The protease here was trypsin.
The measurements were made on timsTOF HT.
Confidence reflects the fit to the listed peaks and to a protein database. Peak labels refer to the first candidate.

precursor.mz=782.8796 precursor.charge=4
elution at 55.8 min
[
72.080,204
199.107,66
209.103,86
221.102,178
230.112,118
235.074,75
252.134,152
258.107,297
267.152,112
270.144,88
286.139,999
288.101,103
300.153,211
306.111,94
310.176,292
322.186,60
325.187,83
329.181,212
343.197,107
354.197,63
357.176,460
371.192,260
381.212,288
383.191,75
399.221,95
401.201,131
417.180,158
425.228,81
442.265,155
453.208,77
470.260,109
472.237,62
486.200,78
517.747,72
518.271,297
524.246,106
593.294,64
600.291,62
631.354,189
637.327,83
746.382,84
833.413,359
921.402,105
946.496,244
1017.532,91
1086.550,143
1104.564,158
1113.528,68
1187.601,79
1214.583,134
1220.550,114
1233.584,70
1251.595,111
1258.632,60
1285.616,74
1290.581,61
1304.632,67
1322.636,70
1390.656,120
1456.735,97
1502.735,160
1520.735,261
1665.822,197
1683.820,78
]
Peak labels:
m/z 310.176: y2 +YK
m/z 381.212: y3 +A
m/z 518.271: y4 +H
m/z 631.354: y5 +L
m/z 746.382: y6 +D
m/z 833.413: y7 +S
m/z 946.496: y8 +L
m/z 1017.532: y9 +A
m/z 1104.564: y10 +S
m/z 1251.595: y11 +M(ox)
m/z 1322.636: y12 +A
m/z 1520.735: y14 +PT
m/z 286.139: b3 +VAD
m/z 357.176: b4 +A
m/z 470.260: b5 +L
m/z 1086.550: y10-H2O
m/z 1187.601: y11-CH4SO
m/z 1233.584: y11-H2O
m/z 1258.632: y12-CH4SO
m/z 1304.632: y12-H2O
m/z 1456.735: y14-CH4SO
m/z 1502.735: y14-H2O
m/z 329.181: a4
m/z 442.265: a5
m/z 199.107: int. PT
m/z 209.103: int. AH
m/z 230.112: int. TQ
m/z 235.074: int. M(ox)S
m/z 252.134: int. PTA-H2O
m/z 258.107: int. ADA
m/z 270.144: int. PTA
m/z 288.101: int. AM(ox)S-H2O
m/z 300.153: int. DAL
m/z 306.111: int. AM(ox)S
m/z 322.186: int. LHA
m/z 325.187: int. LTQ-H2O
m/z 343.197: int. LTQ
m/z 371.192: int. ADAL
m/z 401.201: int. DALT
m/z 417.180: int. PTAM(ox)
m/z 453.208: int. SDLH
m/z 72.080: immonium V
Assignment: VADALTQAVAHM(cam)DDLPTAM(ox)SALSDLHAYK (0.30); else VADALTQAVAH(cam)MDDLPTAM(ox)SALSDLHAYK (0.15); else VADALTQAVAHMD(cam)DLPTAM(ox)SALSDLHAYK (0.15); else VADALTQAVAHMDD(cam)LPTAM(ox)SALSDLHAYK (0.15); else something unlisted (0.25)